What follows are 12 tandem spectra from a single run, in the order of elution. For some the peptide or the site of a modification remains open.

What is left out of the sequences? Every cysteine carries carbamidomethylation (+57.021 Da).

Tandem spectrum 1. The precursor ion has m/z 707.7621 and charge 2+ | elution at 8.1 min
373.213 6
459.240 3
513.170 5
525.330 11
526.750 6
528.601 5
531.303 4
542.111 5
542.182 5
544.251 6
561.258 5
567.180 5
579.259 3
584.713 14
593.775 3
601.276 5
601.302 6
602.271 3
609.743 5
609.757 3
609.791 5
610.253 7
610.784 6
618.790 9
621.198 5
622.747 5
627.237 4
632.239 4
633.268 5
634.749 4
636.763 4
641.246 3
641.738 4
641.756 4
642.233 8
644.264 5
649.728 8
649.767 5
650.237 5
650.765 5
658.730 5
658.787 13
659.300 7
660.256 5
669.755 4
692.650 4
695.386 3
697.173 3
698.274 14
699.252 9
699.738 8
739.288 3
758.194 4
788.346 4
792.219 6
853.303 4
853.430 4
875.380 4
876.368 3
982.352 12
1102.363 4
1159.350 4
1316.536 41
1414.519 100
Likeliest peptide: HDSSDT[Phospho]S[Phospho]PPRR
Confidence in the match: 0.25
Other candidates: HDSS[Phospho]DTS[Phospho]PPRR [0.15]; HDS[Phospho]SDTS[Phospho]PPRR [0.10]
Precursor neutral mass: 1413.510 Da
Peak identities (top candidate): 525.330 y4; 542.182 b5; 699.252 parent-17^2+; 792.219 b7-98; 1414.519 parent

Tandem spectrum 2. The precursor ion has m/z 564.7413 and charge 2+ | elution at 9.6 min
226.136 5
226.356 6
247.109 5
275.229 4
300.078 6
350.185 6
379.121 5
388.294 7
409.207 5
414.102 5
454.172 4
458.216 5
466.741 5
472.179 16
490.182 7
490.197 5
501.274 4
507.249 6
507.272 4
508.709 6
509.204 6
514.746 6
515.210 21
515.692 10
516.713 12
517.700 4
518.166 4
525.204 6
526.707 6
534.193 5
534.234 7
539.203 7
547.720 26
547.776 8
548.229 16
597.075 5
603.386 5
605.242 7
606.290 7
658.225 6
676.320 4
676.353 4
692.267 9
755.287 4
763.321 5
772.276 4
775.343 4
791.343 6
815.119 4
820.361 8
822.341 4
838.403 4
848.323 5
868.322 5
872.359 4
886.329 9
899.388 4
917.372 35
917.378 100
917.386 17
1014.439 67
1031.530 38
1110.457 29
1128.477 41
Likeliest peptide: NPPGASTY[Phospho]NK
Confidence in the match: 0.95
Molecular formula: C45H70N13O19P
Bond coverage: 5 of 9
Source protein: Heterogeneous nuclear ribonucleoprotein U-like protein 1 (HNRNPUL1, Q9BUJ2)
Protein positions: 722-731
Precursor neutral mass: 1127.468 Da
Peak identities: 605.242 y4; 692.267 y5; 868.322 b8; 917.378 y8; 1014.439 y9; 1128.477 parent

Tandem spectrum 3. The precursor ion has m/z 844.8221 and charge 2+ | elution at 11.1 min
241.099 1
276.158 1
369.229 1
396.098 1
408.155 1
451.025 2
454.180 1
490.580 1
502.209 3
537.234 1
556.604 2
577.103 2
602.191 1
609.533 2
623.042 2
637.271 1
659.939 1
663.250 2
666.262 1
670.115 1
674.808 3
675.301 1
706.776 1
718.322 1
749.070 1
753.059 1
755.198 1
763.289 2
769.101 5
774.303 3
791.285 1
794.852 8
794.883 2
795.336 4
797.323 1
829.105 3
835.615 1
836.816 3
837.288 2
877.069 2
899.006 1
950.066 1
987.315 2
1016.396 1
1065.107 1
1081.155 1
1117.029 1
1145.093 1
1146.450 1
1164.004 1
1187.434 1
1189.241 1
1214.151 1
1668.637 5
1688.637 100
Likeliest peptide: YGGSHY[Phospho]SSSGYSNSR
Confidence in the match: 0.40
Other candidates: YGGSHYSSSGYS[Phospho]NSR [0.05]; YGGSHYSSSGYSNS[Phospho]R [0.05]
Precursor neutral mass: 1687.630 Da
Peak identities (top candidate): 502.209 b5; 763.289 y14^2+; 1187.434 y10; 1688.637 parent

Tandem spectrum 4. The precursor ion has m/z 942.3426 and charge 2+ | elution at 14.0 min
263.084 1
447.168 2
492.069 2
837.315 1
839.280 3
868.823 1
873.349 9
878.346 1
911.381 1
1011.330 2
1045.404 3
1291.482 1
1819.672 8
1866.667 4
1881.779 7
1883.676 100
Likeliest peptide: M[Oxidation]GGGGAM[Oxidation]NMGDPY[Phospho]GSGGQK
Confidence in the match: 0.25
Other candidates: M[Oxidation]GGGGAMNM[Oxidation]GDPY[Phospho]GSGGQK [0.25]; M[Oxidation]GGGGAM[Oxidation]NMGDPYGS[Phospho]GGQK [0.10]
Precursor neutral mass: 1882.671 Da
Peak identities (top candidate): 447.168 b6; 839.280 b9; 868.823 y18^2+; 873.349 y8; 1011.330 b11; 1045.404 y10; 1883.676 parent

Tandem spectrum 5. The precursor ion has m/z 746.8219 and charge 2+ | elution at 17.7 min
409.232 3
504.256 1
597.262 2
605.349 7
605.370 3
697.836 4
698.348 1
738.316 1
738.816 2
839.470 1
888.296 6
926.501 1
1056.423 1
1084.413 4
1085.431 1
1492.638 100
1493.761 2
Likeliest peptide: [Gln->pyro-Glu]-QY[Phospho]PDSPHPVPHR
Confidence in the match: 0.90
Molecular formula: C64H90N19O21P
Bond coverage: 4 of 11
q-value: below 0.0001
Source protein: Regulation of nuclear pre-mRNA domain-containing protein 2 (RPRD2, Q5VT52)
Protein positions: 961-972
Precursor neutral mass: 1491.629 Da
Peak identities: 409.232 y3; 605.349 y5; 697.836 parent-98^2+; 738.316 parent-17^2+; 738.816 parent-17^2+ M+1; 839.470 y7; 888.296 b7; 926.501 y8; 1056.423 a9; 1084.413 b9; 1492.638 parent

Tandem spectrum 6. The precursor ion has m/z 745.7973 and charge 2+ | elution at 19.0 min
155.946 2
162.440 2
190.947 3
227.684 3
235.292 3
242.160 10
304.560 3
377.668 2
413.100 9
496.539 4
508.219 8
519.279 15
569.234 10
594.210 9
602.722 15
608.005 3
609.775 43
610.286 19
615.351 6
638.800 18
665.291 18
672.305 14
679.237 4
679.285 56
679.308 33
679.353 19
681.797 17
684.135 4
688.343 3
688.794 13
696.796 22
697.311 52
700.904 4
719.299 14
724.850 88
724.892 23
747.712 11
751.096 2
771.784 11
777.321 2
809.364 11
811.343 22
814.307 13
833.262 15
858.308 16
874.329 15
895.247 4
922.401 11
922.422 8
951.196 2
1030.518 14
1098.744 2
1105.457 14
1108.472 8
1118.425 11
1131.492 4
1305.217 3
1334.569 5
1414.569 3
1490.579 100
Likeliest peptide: SSLS[Phospho]NNECGSLDK
Confidence in the match: 0.98
Molecular formula: C54H92N17O28PS
Bond coverage: 3 of 12
Source protein: Telomere-associated protein RIF1 (RIF1, Q5UIP0)
Protein positions: 1148-1160
Precursor neutral mass: 1489.580 Da
Peak identities: 519.279 y5; 609.775 y11-98^2+; 679.308 y6; 696.796 parent-98^2+; 874.329 b8-98; 922.401 y8; 1105.457 y10-98; 1131.492 b11-98; 1490.579 parent

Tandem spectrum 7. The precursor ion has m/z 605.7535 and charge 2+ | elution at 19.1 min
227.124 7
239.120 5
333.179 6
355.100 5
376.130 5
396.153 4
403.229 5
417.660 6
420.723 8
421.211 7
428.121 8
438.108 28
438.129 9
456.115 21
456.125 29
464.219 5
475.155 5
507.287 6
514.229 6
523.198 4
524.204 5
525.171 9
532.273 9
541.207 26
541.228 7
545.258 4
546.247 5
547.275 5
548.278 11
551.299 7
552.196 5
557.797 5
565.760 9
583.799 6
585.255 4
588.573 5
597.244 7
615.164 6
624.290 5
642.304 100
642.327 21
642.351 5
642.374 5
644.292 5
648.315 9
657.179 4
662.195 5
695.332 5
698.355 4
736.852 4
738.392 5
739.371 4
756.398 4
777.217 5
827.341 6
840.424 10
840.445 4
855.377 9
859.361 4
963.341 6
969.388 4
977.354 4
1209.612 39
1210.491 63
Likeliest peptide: [Gln->pyro-Glu]-QY[Phospho]TIPCHTK
Confidence in the match: 0.99
Molecular formula: C50H76N13O18PS
Bond coverage: 4 of 8
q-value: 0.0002
Source protein: Chromodomain-helicase-DNA-binding protein 1 (CHD1, O14646)
Protein positions: 1237-1245
Precursor neutral mass: 1209.492 Da
Peak identities: 428.121 a3; 438.108 b3-18; 456.115 b3; 541.228 y8-18^2+; 545.258 y4; 597.244 parent-17^2+; 624.290 y5-18; 642.304 y5; 963.341 b7; 1210.491 parent

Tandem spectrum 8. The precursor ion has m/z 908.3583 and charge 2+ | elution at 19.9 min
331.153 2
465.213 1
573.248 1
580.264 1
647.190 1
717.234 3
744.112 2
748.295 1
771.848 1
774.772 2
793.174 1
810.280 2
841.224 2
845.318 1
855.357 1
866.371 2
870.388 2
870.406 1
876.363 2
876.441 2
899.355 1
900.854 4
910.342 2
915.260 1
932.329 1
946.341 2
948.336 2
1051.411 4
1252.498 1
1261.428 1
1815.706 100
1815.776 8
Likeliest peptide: TPMY[Phospho]GSQTPM[Oxidation]YGSGSR
Confidence in the match: 0.20
Other candidates: TPMYGSQT[Phospho]PM[Oxidation]YGSGSR [0.10]; TPMYGSQTPM[Oxidation]YGS[Phospho]GSR [0.05]; TPMYGSQTPM[Oxidation]YGSGS[Phospho]R [0.05]
Precursor neutral mass: 1814.702 Da
Peak identities (top candidate): 717.234 b6; 870.388 y8; 876.363 parent-64^2+; 899.355 parent-18^2+; 946.341 b8; 1815.706 parent

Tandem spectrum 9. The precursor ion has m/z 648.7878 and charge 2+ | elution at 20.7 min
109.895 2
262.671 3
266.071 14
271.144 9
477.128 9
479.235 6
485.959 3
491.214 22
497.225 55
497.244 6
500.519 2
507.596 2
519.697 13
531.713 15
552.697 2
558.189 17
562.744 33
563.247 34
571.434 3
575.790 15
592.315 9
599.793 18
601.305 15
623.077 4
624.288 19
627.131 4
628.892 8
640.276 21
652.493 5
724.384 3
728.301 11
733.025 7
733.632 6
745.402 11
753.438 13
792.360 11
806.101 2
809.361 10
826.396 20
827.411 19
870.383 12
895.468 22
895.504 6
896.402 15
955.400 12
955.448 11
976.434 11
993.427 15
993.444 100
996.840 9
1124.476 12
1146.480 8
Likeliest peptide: TAMPSPGVS[Phospho]QNK
Confidence in the match: 0.80
Other candidates: TAMPS[Phospho]PGVSQNK [0.10]
Source protein: B-cell CLL/lymphoma 9-like protein (BCL9L, Q86UU0)
Protein positions: 1013-1024
Precursor neutral mass: 1295.561 Da
Peak identities (top candidate): 497.225 y9^2+; 562.744 y10^2+; 563.247 y10^2+ M+1; 599.793 parent-98^2+; 624.288 b7-18; 640.276 parent-17^2+; 809.361 y7; 895.468 y9-98; 896.402 y8; 993.444 y9; 1124.476 y10

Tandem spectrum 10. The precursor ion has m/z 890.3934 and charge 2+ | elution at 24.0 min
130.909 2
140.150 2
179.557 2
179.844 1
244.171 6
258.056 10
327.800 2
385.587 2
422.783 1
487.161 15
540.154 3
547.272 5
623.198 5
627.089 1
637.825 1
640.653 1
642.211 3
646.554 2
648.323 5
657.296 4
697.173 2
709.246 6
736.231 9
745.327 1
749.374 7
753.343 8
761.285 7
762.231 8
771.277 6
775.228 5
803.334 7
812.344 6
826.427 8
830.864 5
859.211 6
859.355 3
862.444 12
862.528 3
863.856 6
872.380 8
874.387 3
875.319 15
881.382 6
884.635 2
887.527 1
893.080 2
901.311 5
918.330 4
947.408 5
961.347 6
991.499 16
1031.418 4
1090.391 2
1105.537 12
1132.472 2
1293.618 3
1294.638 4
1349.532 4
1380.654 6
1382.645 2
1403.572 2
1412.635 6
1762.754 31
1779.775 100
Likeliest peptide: GVY[Phospho]SSTNELTTDSTPK
Confidence in the match: 0.99
Molecular formula: C71H115N18O33P
Bond coverage: 9 of 15
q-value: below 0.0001
Source protein: NEDD4-binding protein 1 (N4BP1, O75113)
Protein positions: 413-428
Precursor neutral mass: 1778.772 Da
Peak identities: 487.161 b4; 547.272 y5; 648.323 y6; 749.374 y7; 771.277 b7-18; 803.334 y14-18^2+; 812.344 y14^2+; 862.444 y8; 881.382 parent-18^2+; 901.311 b8-17; 918.330 b8; 991.499 y9; 1031.418 b9; 1105.537 y10; 1132.472 b10; 1293.618 y12; 1380.654 y13; 1779.775 parent

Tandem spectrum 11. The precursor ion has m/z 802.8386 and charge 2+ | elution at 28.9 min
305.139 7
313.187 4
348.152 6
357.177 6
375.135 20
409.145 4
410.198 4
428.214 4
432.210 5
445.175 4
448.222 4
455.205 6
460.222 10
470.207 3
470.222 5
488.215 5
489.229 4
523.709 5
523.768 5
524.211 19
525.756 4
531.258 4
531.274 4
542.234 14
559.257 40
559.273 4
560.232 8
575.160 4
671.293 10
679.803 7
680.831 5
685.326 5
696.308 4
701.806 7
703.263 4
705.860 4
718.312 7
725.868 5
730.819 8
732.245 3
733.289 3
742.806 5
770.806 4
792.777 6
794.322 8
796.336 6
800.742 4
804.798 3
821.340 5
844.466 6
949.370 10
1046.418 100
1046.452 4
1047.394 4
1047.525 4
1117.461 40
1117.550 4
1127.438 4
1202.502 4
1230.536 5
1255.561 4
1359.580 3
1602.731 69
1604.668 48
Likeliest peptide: MDQIAPESDY[Phospho]SLR
Confidence in the match: 0.90
Other candidates: MDQIAPESDYS[Phospho]LR [0.05]
Molecular formula: C64H102N17O27PS
Bond coverage: 6 of 12
Source protein: MORC family CW-type zinc finger protein 3 (MORC3, Q14149)
Protein positions: 240-252
Precursor neutral mass: 1603.663 Da
Peak identities (top candidate): 313.187 internal-QIA; 357.177 internal-DQI; 375.135 b3; 428.214 internal-DQIA; 460.222 a4; 470.207 b4-18; 488.215 b4; 523.709 y8^2+; 531.258 a5; 542.234 b5-17; 559.257 b5; 671.293 y11-17^2+; 679.803 y11^2+; 733.289 y5; 794.322 parent-17^2+; 949.370 y7; 1046.418 y8; 1117.461 y9; 1230.536 y10; 1604.668 parent

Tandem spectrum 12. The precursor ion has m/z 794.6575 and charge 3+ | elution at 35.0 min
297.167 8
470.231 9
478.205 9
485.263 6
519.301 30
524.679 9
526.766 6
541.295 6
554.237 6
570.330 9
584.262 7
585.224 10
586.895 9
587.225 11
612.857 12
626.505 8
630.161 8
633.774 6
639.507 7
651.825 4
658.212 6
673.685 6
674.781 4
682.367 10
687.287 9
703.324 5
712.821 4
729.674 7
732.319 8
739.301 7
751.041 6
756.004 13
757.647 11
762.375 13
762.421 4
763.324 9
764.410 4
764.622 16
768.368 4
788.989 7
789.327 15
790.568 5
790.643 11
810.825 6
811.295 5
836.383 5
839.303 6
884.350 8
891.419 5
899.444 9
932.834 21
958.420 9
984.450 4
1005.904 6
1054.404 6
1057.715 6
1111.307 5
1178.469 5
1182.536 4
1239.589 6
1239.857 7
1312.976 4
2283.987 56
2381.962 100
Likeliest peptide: QDKPMDTS[Phospho]VLS[Phospho]EEGGEPFQK
Confidence in the match: 0.55
Other candidates: QDKPMDT[Phospho]SVLS[Phospho]EEGGEPFQK [0.30]
Source protein: TP53-binding protein 1 (TP53BP1, Q12888)
Protein positions: 388-407
Precursor neutral mass: 2380.951 Da
Peak identities (top candidate): 519.301 y4; 585.224 y10-18^2+; 762.375 y7; 788.989 parent-17^3+; 789.327 parent-17^3+ M+1; 839.303 b14^2+; 891.419 y8; 984.450 b9-98; 1005.904 y17^2+; 1054.404 b18^2+; 1178.469 b10-17; 2381.962 parent

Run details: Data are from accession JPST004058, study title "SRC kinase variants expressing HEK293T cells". The sample was prepared from Homo sapiens. Proteins were digested with trypsin.